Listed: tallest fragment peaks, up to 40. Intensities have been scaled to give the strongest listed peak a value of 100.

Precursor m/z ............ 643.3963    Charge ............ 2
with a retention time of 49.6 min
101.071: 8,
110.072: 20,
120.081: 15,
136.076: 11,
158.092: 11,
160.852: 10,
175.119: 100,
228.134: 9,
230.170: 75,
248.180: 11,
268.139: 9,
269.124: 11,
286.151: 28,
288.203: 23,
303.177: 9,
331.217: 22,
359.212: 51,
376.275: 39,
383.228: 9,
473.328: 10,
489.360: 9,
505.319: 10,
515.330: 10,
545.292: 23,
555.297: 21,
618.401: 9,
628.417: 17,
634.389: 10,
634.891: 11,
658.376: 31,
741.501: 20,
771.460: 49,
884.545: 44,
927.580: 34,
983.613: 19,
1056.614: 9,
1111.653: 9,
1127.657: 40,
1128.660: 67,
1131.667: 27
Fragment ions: 175.119 y1; 303.177 y2; 515.330 y4; 628.417 y5; 741.501 y6; 927.580 y7; 359.212 b1; 545.292 b2; 658.376 b3; 771.460 b4; 884.545 b5; 983.613 b6; 158.092 y1-NH3; 286.151 y2-NH3; 331.217 a1; 634.389 prec-H2O++; 228.134 internal VQ; 101.071 immonium Q; 230.170 whole tag; 634.891 prec-H2O++ isotope
Top candidate: [+229.1629]-EWILLVQR
Match probability: 99%
Other possibilities: none close
Precursor error: +1.8 ppm | Intensity explained: 61% | Cleavages seen: 7 of 7 | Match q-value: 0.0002 | Residues whose order the peaks leave open: none

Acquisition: The sample was prepared from Oceanidesulfovibrio marinus. Experimental condition: run type: fraction series; strain: CS1; material: cells. Digest: trypsin. Mass spectrometer Q Exactive Plus, fragmentation HCD.